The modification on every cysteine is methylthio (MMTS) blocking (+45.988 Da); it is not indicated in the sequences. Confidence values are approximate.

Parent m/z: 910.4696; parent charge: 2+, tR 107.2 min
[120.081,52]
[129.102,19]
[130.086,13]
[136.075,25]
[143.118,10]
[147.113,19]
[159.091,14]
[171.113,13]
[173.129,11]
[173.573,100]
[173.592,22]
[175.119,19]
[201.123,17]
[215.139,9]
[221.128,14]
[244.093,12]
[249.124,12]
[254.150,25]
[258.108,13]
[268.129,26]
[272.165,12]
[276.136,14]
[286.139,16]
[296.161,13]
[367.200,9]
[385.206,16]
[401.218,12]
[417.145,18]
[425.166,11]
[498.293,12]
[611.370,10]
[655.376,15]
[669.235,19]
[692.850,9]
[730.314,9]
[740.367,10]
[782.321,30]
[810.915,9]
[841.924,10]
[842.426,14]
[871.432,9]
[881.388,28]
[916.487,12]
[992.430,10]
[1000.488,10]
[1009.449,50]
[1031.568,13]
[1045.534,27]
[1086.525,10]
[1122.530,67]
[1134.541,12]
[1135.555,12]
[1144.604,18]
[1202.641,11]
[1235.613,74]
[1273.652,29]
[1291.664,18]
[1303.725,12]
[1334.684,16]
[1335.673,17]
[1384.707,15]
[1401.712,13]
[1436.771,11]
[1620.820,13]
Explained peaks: 175.119 [y1 +R] | 425.166 [y3 +TC] | 669.235 [y5 +ED] | 782.321 [y6 +L] | 881.388 [y7 +V] | 1009.449 [y8 +Q] | 1122.530 [y9 +L] | 1235.613 [y10 +L] | 1334.684 [y11 +V] | 201.123 [b2 +VT] | 385.206 [b4 +PS] | 992.430 [y8-NH3] | 367.200 [b4-H2O] | 173.129 [a2] | 268.129 [TPS-H2O internal] | 286.139 [TPS internal] | 498.293 [PSTVL internal]
Hits: {"VTPSTVLLQVLEDTCR": 0.99}
Chemical formula: C77H134N20O26S2
Calculated monoisotopic mass: 1818.9220 Da
Precursor mass error: +1.5 ppm
Explained intensity: 35%
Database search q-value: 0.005
Source protein: Tether containing UBX domain for GLUT4 (Aspscr1, Q8VBT9)
Residues: 26-41
Observed mass: 1818.925 Da
Order not shown by the fragments: V1-T2, P3-S4, E12-D13, T14-C15

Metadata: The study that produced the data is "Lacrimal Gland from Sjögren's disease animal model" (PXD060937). Material from Mus musculus was analysed. Sample details: material: lacrimal gland; strain: NOR/LtJ (NOD-derived); health: Sjögren's disease model (dry eye); time: 38 weeks of age; extract: urea lysate, S-Trap tryptic digest. The proteins had been digested by trypsin. MS2 spectra: HCD, acquired on Orbitrap Fusion ETD.